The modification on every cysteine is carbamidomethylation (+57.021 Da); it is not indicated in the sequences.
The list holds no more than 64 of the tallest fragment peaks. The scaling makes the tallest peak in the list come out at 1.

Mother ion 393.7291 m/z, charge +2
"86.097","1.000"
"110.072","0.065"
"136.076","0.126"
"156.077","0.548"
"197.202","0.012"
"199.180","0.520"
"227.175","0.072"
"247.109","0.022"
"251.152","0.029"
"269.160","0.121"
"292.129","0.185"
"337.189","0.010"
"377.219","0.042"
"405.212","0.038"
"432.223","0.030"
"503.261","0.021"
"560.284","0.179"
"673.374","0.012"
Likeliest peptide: LLGAYLH
P(correct): 0.99
Chemical formula: C38H59N9O9 | Calculated mass: 785.4436 Da | Error: +0.1 ppm | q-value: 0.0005 | Protein match: Peptidase M20 dimerisation domain-containing protein (SMACR_06937, A0A8S8ZS56) | Order not shown by the fragments: none
Assigned peaks:
  86.10 imm L/I
  110.07 imm H
  136.08 imm Y
  156.08 y1
  199.18 a2
  227.18 b2
  251.15 y2-H2O
  269.16 y2
  292.13 internal GAY
  337.19 y6^2
  405.21 internal LGAY
  432.22 y3
  503.26 y4
  560.28 y5
  673.37 y6

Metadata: The analysed material came from Sordaria macrospora. Sample details: strain: R19027 (wild type); genotype: wild type; genome: PRJNA391581; material: mycelium; time: 7 days; medium: BMM liquid medium; method: trypsin digestion, pH 8. Proteins were subjected to digestion with trypsin.